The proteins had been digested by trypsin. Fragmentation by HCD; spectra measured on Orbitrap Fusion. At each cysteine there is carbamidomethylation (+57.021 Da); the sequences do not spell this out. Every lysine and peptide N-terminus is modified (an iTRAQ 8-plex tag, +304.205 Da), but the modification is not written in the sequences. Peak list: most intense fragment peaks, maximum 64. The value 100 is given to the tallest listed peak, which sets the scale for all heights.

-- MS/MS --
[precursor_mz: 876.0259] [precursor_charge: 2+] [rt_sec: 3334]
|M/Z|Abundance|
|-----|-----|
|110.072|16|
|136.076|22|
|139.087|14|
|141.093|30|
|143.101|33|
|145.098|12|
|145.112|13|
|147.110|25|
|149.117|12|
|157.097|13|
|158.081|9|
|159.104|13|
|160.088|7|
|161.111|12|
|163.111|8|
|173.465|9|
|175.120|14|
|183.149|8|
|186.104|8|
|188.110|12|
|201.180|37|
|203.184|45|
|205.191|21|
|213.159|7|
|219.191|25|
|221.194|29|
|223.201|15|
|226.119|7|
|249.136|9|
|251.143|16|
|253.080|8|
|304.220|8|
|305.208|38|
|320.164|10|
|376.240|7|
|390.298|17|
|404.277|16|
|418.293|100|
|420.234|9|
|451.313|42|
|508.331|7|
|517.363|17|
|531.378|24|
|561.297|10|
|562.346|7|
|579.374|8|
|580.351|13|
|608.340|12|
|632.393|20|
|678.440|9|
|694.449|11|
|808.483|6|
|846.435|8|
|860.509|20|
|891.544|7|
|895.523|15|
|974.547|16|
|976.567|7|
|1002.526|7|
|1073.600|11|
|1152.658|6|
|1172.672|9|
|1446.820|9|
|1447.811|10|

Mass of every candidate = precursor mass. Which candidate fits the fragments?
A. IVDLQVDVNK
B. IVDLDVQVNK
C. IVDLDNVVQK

(C)

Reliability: high, 99%
Peak assignments:
418.293  b1
451.313  y1
305.208  intact tag
632.393  b3
860.509  b5
390.298  a1
517.363  b2
974.547  b6
1073.600  b7
678.440  y3
1172.672  b8
579.374  y2
891.544  y5
562.346  y2-NH3